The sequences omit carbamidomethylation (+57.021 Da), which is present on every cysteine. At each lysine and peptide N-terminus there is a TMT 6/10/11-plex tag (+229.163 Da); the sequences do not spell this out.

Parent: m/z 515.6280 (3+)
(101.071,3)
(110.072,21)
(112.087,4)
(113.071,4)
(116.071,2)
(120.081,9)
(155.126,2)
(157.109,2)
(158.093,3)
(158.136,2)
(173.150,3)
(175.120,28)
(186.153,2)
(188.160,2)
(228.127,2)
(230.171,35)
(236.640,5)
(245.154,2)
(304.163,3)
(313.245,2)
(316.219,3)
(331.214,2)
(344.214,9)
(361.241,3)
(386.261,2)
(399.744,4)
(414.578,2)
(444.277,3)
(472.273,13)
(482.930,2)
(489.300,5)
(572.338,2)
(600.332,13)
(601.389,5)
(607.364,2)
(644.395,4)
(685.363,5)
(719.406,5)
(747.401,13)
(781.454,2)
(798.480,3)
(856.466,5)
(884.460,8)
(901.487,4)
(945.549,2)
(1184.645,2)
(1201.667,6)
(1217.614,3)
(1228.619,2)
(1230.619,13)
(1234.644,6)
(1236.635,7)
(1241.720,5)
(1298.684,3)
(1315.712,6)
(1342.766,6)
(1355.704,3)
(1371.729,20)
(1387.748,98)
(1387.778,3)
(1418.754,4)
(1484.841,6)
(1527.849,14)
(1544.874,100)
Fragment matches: Imm-Q (101.071); Imm-H (110.072); Imm-R-NH3 (112.087); Imm-F (120.081); y1-H2O (157.109); y1-NH3 (158.093); y1 (175.120); intact tag (230.171); y2 (304.163); a1 (316.219); y3(2+) (331.214); b1 (344.214); y4(2+) (399.744); a2 (444.277); b2 (472.273); a3 (572.338); b3 (600.332); y3-NH3 (644.395); a4 (719.406); b4 (747.401); y4-NH3 (781.454); y4 (798.480); a5 (856.466); b5 (884.460); y5 (945.549); y7-NH3 (1184.645); y7 (1201.667); b6 (1241.720); parent (1544.874)
Rank 1: NQQFHKER (very strong, 99%)
Chemical formula: C62[13C]8H111N19[15N]2O18; Theoretical neutral mass: 1543.8625 Da; Matched intensity: 56%; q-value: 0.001; Protein: Non-POU domain-containing octamer-binding protein (NONO, Q15233); Position in protein: 244-251; Taxon: Homo sapiens; Observed mass: 1543.862 Da; Order taken from the database: none

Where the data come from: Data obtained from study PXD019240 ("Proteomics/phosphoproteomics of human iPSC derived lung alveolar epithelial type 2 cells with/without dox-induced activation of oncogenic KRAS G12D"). The sample was prepared from Homo sapiens. The sample: strain: iPSC line with NKX2-1 GFP and SFTPC tdTomato reporters; material: iPSC-derived alveolar epithelial type 2 cells; genotype: doxycycline-inducible KRAS G12D in AAVS1; extract: whole proteome; tmt mix: doxycycline vs vehicle. Peptides were produced with trypsin as the protease. Recorded on Q Exactive HF-X. Note that fragments of known charge are reported as if singly charged.